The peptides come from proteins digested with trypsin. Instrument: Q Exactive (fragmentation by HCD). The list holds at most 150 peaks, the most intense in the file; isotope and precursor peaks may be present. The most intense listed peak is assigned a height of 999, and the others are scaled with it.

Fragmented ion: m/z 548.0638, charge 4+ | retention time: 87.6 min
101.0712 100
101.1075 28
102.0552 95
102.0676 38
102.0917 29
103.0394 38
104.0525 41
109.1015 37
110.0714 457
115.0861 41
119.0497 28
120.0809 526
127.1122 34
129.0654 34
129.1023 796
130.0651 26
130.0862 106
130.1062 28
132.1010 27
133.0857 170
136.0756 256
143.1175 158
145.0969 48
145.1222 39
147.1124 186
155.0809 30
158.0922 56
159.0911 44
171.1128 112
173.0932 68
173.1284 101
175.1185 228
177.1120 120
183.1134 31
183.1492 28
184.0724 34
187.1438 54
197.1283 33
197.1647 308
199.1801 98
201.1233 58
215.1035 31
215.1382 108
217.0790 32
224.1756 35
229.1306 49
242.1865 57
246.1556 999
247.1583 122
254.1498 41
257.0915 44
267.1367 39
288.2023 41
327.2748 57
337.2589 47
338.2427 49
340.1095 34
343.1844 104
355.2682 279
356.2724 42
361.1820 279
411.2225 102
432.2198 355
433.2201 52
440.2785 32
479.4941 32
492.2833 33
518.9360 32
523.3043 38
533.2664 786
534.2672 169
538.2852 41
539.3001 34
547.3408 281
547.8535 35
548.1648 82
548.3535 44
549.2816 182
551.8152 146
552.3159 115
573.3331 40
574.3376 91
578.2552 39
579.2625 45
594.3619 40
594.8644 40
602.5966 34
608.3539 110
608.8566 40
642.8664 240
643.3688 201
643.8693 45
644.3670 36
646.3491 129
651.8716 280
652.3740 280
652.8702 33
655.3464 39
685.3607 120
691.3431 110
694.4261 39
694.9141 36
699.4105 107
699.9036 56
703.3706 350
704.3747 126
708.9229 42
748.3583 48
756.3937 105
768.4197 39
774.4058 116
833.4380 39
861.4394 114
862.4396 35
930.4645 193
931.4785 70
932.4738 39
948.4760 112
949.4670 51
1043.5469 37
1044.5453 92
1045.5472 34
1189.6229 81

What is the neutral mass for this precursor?
2188.226 Da, from (m/z − 1.00728) × 4.

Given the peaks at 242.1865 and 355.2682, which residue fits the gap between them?
The residue mass of leucine or isoleucine (L/I) is 113.0841, which matches the gap of 113.0817.

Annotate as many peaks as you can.
175.1185 y1 +R, 246.1556 y2 +A, 361.1820 y3 +D, 432.2198 y4 +A, 533.2664 y5 +T, 267.1367 y5++, 646.3491 y6 +L, 703.3706 y7 +G, 774.4058 y8 +A, 242.1865 b2 +KI, 355.2682 b3 +I, 523.3043 b9++, 551.8152 b10++ +G, 608.3539 b11++ +I, 651.8716 b12++ +S, 158.0922 y1-NH3, 229.1306 y2-NH3, 685.3607 y7-H2O, 343.1844 y7-H2O++, 756.3937 y8-H2O, 224.1756 b2-H2O, 337.2589 b3-H2O, 338.2427 b3-NH3, 642.8664 b12-H2O++, 699.4105 b13-H2O++, 699.9036 b13-NH3++, 101.1075 a1, 327.2748 a3, 101.0712 internal AG-CO, 129.0654 internal AG, 143.1175 internal LG-CO, 145.0969 internal TA-CO, 155.0809 internal TA-H2O, 171.1128 internal LG, 173.0932 internal TA, 173.1284 internal IS-CO, 183.1134 internal IS-H2O, 187.1438 internal LT-CO, 197.1283 internal LT-H2O, 201.1233 internal IS, 215.1382 internal LT, 578.2552 internal PIDDH, 691.3431 internal PIDDHL, 110.0714 immonium H, 247.1583 y2 isotope, 356.2724 b3 isotope, 433.2201 y4 isotope, 534.2672 y5 isotope, 552.3159 b10++ isotope, 608.8566 b11++ isotope, 643.3688 b12-H2O++ isotope, 643.8693 b12-H2O++ 2nd isotope, 644.3670 b12-H2O++ 3rd isotope, 652.3740 b12++ isotope, 652.8702 b12++ 2nd isotope, 704.3747 y7 isotope

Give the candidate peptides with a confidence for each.
1) KIIPIDDHLGISIAGLTADAR (99%)

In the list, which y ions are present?
y1, y2, y3, y4, y5, y6, y7 and y8.

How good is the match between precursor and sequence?
Calculated m/z: 548.0627; error: +2.1 ppm.

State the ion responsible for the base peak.
m/z 246.1556 represents y2, namely the last 2 residues (AR), charge 1+.

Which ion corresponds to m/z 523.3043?
mz=523.3043; ion=b9++; description=the first 9 residues (KIIPIDDHL), charge 2+